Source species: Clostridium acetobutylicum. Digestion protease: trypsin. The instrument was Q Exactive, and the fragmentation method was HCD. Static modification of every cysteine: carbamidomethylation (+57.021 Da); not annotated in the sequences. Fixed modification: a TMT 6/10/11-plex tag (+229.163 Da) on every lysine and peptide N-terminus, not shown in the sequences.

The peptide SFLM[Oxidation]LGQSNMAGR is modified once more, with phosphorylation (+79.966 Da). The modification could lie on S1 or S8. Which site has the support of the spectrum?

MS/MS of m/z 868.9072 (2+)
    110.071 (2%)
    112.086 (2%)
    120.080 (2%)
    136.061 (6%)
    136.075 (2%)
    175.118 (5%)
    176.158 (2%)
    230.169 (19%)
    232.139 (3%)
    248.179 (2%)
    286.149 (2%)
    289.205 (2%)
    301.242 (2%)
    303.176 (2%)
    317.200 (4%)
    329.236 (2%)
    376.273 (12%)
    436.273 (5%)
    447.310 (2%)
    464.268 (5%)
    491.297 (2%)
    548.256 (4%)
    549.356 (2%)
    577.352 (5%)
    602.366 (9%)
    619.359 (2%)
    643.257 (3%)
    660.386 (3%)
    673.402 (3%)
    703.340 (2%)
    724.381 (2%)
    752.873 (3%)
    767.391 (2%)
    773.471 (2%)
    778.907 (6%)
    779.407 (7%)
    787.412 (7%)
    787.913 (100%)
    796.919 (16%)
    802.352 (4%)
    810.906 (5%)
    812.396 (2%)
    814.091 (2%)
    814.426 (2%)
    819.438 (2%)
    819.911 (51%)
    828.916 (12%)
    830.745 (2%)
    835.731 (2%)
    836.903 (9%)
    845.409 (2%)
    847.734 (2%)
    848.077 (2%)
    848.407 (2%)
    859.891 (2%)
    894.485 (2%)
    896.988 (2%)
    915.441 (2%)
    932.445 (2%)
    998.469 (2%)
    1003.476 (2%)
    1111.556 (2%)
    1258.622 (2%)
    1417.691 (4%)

S8, not S1, is consistent with b1+ at 317.200, b2+ at 464.268 and b3+ at 577.352. The peptide is SFLM[Oxidation]LGQS[Phospho]NMAGR, with the modification on S8.

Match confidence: very high
Fragment assignments: 175.12 is y1+, 232.14 is y2+, 303.18 is y3+, 548.26 is y5+, 317.20 is b1+, 464.27 is b2+, 577.35 is b3+, 724.38 is b4+, 894.49 is b6+, 286.15 is y3-NH3+, 802.35 is y8-H3PO4+, 915.44 is y9-H3PO4+, 660.39 is b4-CH4SO+, 773.47 is b5-CH4SO+, 289.21 is a1+, 436.27 is a2+, 549.36 is a3+, 819.91 is precursor-H3PO4++, 836.90 is precursor-CH4SO++, 859.89 is precursor-H2O++, 112.09 is Imm-R-NH3, 120.08 is Imm-F, 230.17 is whole tag